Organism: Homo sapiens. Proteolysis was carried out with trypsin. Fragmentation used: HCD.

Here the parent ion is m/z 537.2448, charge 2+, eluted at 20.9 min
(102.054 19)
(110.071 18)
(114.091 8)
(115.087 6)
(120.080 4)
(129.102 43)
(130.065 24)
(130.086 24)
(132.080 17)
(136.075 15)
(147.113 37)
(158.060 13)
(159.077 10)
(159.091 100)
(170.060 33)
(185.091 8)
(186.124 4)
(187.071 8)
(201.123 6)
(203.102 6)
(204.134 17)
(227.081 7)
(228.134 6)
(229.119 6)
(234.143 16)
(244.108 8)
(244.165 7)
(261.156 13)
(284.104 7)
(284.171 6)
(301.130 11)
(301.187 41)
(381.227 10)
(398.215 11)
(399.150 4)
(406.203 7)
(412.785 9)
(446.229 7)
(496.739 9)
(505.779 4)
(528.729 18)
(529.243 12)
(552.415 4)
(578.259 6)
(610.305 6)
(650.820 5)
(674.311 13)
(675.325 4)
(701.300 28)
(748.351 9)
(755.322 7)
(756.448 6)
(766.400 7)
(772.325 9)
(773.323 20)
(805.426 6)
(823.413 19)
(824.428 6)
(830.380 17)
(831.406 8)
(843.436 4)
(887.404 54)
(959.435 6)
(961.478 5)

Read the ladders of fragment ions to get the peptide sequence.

Taking the precursor at m/z 537.2448 with its charge of 2+, we get a neutral mass of 1072.475 Da.

Here is the y series, read from the C-terminus and starting from water plus a proton (19.018):
y1 147.113: +128.095 = K
y2 261.156: +114.043 = N
y3 398.215: +137.059 = H
y? 830.380: +432.165 = a gap, left open
y? 887.404: +57.024 = G
Subtracting the last y ion from MH+: 186.08 = W

b ladder, read from the N-terminal end, beginning with a proton (1.007):
b2 244.108: +243.101 = a gap, perhaps D + Q, or E + N, or G + W
b3 301.130: +57.022 = G
b5 529.243: +228.113 = a gap, perhaps D + L/I, or E + V, or M + P

From b 529.243, y 398.215 and the neutral mass: 147.03 = M(+15.99)

The steps fix WGG[228.113]M(+15.99)HNK, where a mass stands for residues that they leave open.

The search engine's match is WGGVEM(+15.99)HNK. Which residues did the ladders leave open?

The gap of 228.113 is VE, calculated 228.111.
Whole peptide: calculated 1072.476 Da, measured 1072.475.

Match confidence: 99%
Peak identities:
mz,ion
102.054,imm(E)
110.071,imm(H)
129.102,y(1)-H2O
130.086,y(1)-NH3
147.113,y(1)
159.091,imm(W)
244.108,b(2)
261.156,y(2)
301.130,b(3)
398.215,y(3)
528.729,parent-NH3(2+)
529.243,b(5)
830.380,y(7)
887.404,y(8)